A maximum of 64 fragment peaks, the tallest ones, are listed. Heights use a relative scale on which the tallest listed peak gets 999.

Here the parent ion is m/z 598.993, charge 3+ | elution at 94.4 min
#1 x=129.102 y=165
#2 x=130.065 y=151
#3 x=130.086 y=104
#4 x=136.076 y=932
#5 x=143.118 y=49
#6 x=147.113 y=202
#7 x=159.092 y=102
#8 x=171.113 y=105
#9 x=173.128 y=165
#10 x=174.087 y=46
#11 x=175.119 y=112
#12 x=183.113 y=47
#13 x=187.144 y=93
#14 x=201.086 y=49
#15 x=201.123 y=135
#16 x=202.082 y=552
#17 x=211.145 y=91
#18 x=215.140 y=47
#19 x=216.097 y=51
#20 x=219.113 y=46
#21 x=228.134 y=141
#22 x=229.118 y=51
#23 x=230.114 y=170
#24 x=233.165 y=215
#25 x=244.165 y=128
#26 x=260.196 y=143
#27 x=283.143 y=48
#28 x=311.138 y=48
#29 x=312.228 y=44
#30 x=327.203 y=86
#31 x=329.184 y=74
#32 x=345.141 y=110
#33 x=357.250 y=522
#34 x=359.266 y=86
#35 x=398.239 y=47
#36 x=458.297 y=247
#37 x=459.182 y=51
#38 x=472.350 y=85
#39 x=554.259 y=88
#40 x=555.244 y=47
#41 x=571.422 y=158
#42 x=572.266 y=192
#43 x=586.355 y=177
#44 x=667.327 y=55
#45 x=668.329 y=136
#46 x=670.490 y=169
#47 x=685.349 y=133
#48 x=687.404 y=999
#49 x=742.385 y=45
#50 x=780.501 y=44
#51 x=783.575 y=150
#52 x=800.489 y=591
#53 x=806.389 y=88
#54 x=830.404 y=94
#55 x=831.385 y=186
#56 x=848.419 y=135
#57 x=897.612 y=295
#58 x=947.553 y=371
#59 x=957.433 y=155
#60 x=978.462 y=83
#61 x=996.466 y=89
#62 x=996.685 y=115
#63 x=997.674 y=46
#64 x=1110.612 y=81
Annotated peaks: 129.102 [y1-H2O], 130.086 [y1-NH3], 136.076 [immonium Y], 147.113 [y1], 187.144 [internal-IT-CO], 201.123 [internal-DL-CO], 211.145 [internal-PL], 215.140 [internal-IT], 216.097 [internal-NT], 228.134 [b2], 229.118 [internal-DL], 230.114 [internal-TQ], 260.196 [y2], 283.143 [internal-YF-CO], 311.138 [internal-YF], 329.184 [b3], 345.141 [internal-TQD], 357.250 [y3], 458.297 [y4], 459.182 [internal-NTQD], 554.259 [b5-H2O], 555.244 [b5-NH3], 572.266 [b5], 586.355 [y5], 668.329 [b6-NH3], 685.349 [b6], 687.404 [y6], 800.489 [y7], 830.404 [b7-H2O], 831.385 [b7-NH3], 848.419 [b7], 947.553 [y8], 978.462 [b8-NH3], 1110.612 [y9]
Candidates: {"LNTQDLYFITQTPLK": "99%"}
Modified residues: none
Calculated monoisotopic mass: 1793.9564 Da
Explained intensity: 66%
Bond coverage: 12 of 14
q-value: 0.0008
Measured neutral mass: 1793.957 Da
Residues whose order the peaks leave open: L1-N2, Q4-D5
Probable co-eluting peptide: SNVNLVVIVLK, charge 2, m/z 599.38; its peaks: 202.082 [b2], 359.266 [y3], 472.350 [y4], 670.490 [y6], 783.575 [y7], 897.612 [y8], 996.685 [y9]

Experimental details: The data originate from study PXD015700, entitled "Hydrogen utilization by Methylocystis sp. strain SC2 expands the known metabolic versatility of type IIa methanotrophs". The sample was taken from Methylocystis hydrogenophila. Recorded for this sample: strain: SC2; material: cells. The proteins were cleaved with trypsin. Instrument for these spectra: Q Exactive.